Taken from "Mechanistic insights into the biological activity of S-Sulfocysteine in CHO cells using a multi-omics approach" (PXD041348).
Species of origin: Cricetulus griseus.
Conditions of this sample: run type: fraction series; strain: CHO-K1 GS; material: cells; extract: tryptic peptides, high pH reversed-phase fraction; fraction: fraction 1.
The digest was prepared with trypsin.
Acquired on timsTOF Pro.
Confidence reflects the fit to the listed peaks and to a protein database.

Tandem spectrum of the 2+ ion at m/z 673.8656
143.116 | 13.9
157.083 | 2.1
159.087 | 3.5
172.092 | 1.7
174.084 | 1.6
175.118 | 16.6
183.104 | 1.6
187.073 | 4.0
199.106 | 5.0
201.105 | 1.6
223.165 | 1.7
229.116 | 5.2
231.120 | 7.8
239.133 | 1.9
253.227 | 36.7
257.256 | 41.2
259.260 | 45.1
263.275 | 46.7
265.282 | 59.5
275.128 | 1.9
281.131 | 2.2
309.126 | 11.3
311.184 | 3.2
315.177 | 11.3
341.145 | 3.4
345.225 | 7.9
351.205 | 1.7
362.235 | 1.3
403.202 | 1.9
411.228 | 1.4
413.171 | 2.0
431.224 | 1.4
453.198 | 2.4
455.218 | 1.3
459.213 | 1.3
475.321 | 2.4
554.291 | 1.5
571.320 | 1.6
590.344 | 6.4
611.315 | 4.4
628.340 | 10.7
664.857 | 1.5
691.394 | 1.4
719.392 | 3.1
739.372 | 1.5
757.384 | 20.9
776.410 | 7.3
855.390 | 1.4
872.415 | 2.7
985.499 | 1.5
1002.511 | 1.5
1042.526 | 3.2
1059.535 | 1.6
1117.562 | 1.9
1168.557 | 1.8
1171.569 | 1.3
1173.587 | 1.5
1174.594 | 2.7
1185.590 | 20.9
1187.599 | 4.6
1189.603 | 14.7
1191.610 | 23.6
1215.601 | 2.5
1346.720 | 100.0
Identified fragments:
175.118,y1
345.225,y3
362.235,b1
475.321,b2
554.291,y5-NH3
571.320,y5
590.344,b3
611.315,y6-NH3
628.340,y6
664.857,p-H2O++
691.394,a4
719.392,b4
739.372,y7-H2O
757.384,y7
776.410,b5
855.390,y8-NH3
872.415,y8
985.499,y9
1002.511,b7
1059.535,b8
1346.720,p
Candidate: [TMTpro]-GIDEGPEGLR
Certainty: 99%
Error: +0.3 ppm
Cleavages seen: 8 of 9
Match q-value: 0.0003
Residues the ladder does not order: P6-E7